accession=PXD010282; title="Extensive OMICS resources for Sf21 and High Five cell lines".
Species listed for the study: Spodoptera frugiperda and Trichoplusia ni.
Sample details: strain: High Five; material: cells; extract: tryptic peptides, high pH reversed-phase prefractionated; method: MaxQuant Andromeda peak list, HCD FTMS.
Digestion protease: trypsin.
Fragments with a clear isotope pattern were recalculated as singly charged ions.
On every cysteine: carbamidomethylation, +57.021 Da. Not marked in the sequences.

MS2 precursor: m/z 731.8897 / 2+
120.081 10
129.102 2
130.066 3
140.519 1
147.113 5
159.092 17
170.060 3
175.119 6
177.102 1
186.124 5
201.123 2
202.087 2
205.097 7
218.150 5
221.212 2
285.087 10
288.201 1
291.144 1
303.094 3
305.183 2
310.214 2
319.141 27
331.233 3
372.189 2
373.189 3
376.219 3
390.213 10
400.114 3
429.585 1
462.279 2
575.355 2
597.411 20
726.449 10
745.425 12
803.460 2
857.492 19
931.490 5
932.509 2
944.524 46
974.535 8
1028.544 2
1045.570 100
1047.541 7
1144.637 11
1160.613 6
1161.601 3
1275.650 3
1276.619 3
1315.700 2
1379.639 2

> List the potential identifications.
- FGNVTSMEPIVLR [almost certain, 99%]

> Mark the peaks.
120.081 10 Imm-F
129.102 2 ?
130.066 3 ?
140.519 1 ?
147.113 5 ?
159.092 17 ?
170.060 3 ?
175.119 6 y1
177.102 1 a2
186.124 5 ?
201.123 2 VT internal
202.087 2 ?
205.097 7 b2
218.150 5 ?
221.212 2 ?
285.087 10 ?
288.201 1 y2
291.144 1 a3
303.094 3 ?
305.183 2 ?
310.214 2 PIV internal
319.141 27 b3
331.233 3 ?
372.189 2 GNVT internal
373.189 3 ?
376.219 3 ?
390.213 10 ?
400.114 3 ?
429.585 1 ?
462.279 2 ?
575.355 2 ?
597.411 20 y5
726.449 10 y6
745.425 12 ?
803.460 2 ?
857.492 19 y7
931.490 5 ?
932.509 2 ?
944.524 46 y8
974.535 8 ?
1028.544 2 y9-17
1045.570 100 y9
1047.541 7 ?
1144.637 11 y10
1160.613 6 ?
1161.601 3 ?
1275.650 3 ?
1276.619 3 ?
1315.700 2 y12
1379.639 2 ?

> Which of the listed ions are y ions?
y1, y2, y5, y6, y7, y8, y9, y10 and y12.